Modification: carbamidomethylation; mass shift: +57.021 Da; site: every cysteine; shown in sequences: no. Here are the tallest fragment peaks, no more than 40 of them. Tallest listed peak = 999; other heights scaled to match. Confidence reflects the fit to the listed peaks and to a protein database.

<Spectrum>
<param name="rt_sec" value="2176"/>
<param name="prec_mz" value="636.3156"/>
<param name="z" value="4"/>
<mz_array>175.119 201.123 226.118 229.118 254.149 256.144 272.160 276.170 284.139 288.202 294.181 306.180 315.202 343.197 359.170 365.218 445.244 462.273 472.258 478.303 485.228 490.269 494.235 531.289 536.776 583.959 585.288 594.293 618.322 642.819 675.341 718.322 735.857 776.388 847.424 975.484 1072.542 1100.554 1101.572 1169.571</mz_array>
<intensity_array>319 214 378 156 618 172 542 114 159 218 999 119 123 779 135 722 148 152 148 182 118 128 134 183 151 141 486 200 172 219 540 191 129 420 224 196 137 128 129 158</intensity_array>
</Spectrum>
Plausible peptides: {"VETHNHPTAISPWPGAATGSGGEIR": "near certain, 99%"}
Modifications: none
Elemental formula: C110H168N34O36
Calculated monoisotopic mass: 2541.2360 Da
Mass error: -1.1 ppm
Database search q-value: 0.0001
Taxon: Escherichia coli
Order not fixed by the main ion series: V1-E2, T3-H6, P7-A9, G15-A16, G21-E23
Fragment matches: internal AIS-H2O at 254.149, internal AIS at 272.160, y7 at 675.341, b11-H2O++ at 585.288, y8 at 776.388, internal PGA at 226.118, y1 at 175.119, y9 at 847.424, b12++ at 642.819, y2 at 288.202, a2 at 201.123, b11++ at 594.293, y11 at 975.484, b6 at 718.322, y5 at 531.289, y6 at 618.322, internal PW-CO at 256.144, internal PW at 284.139, b11-H2O at 1169.571, b2 at 229.118, y12++ at 536.776, y12 at 1072.542, b9++ at 494.235, b13++ at 735.857, b10 at 1100.554, b9-H2O++ at 485.228

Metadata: The material is from Escherichia coli. Proteins were proteolysed with trypsin. Instrument: Q Exactive (fragmentation by HCD).